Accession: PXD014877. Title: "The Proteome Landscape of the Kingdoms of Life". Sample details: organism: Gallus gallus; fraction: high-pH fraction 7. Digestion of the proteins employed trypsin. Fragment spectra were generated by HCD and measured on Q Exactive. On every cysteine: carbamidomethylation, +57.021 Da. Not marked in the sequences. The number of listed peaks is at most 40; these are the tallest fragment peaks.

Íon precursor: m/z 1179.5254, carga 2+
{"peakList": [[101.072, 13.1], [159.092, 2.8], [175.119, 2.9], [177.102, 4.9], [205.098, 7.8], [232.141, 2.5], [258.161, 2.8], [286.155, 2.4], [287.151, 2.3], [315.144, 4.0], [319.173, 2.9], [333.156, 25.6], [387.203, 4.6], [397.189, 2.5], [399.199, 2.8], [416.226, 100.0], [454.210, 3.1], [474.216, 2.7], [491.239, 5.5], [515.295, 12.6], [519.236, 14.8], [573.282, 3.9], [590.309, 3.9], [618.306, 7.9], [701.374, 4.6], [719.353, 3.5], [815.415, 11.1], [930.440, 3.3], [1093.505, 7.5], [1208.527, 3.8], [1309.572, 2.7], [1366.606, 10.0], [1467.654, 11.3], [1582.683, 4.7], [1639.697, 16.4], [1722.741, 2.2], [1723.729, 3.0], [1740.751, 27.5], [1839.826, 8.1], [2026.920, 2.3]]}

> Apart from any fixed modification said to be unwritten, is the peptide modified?
No, there is none to report.

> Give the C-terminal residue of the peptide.
Arginine (R).

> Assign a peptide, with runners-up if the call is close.
GFQWVTGDTGTDYDNWVPSGR [99%]

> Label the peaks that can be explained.
416.226,y4
1740.751,y16
333.156,b3
1639.697,y15
519.236,b4
101.072,Imm-Q
515.295,y5
1467.654,y13
815.415,y7
1366.606,y12
1839.826,y17
618.306,b5
205.098,b2
1093.505,y9
491.239,a4
177.102,a2
1582.683,y14
701.374,y6
387.203,internal WVT
315.144,b3-H2O
590.309,a5
1208.527,y10
719.353,b6
930.440,y8
1723.729,y16-NH3
319.173,y3
175.119,y1
258.161,internal WV-CO
399.199,y4-NH3
159.092,Imm-W
1309.572,y11
232.141,y2
286.155,internal WV
1722.741,y16-H2O

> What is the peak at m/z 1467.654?
Assignment for m/z 1467.654: y13, i.e. the last 13 residues (TGTDYDNWVPSGR), charge 1+.

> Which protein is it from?
Thrombomodulin (THBD, A0A8V0Z4G6, Gallus gallus), residues 107 to 127.